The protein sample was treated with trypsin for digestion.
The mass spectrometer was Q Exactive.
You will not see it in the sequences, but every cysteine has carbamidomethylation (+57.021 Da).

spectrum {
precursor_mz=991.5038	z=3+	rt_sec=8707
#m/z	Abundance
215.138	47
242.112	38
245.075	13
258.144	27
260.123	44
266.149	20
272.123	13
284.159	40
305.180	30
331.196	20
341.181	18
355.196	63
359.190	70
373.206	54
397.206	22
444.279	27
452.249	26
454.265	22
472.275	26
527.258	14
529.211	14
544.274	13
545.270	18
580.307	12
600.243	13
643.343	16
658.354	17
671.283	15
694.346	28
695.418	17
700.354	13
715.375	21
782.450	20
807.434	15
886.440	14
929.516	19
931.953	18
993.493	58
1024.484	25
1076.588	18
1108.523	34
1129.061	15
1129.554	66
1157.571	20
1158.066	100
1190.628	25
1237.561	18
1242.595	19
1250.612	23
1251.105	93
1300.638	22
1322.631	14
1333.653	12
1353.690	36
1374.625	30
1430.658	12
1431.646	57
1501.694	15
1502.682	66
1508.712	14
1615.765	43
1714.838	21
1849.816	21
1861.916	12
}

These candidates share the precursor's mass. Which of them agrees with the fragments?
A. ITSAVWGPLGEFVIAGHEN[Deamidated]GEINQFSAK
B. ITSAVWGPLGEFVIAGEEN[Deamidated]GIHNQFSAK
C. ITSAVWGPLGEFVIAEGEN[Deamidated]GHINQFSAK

Option A: ITSAVWGPLGEFVIAGHEN[Deamidated]GEINQFSAK.

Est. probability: 99%
Fragment annotation:
m/z 215.138: b2
m/z 242.112: internal TSA-H2O
m/z 245.075: internal EN[Deamidated]
m/z 258.144: internal SAV
m/z 260.123: internal TSA
m/z 284.159: b3-H2O
m/z 305.180: y3
m/z 355.196: b4-H2O
m/z 359.190: internal TSAV
m/z 373.206: b4
m/z 397.206: internal PLGE
m/z 444.279: a5
m/z 452.249: y4
m/z 454.265: b5-H2O
m/z 472.275: b5
m/z 544.274: internal PLGEF
m/z 580.307: y5
m/z 643.343: internal PLGEFV
m/z 658.354: b6
m/z 694.346: y6
m/z 715.375: b7
m/z 807.434: y7
m/z 993.493: y9
m/z 1024.484: y19^2+
m/z 1108.523: y10
m/z 1129.554: y21^2+
m/z 1158.066: y22^2+
m/z 1237.561: y11
m/z 1242.595: y23-NH3^2+
m/z 1251.105: y23^2+
m/z 1300.638: y24^2+
m/z 1374.625: y12
m/z 1431.646: y13
m/z 1502.682: y14
m/z 1615.765: y15
m/z 1714.838: y16
m/z 1861.916: y17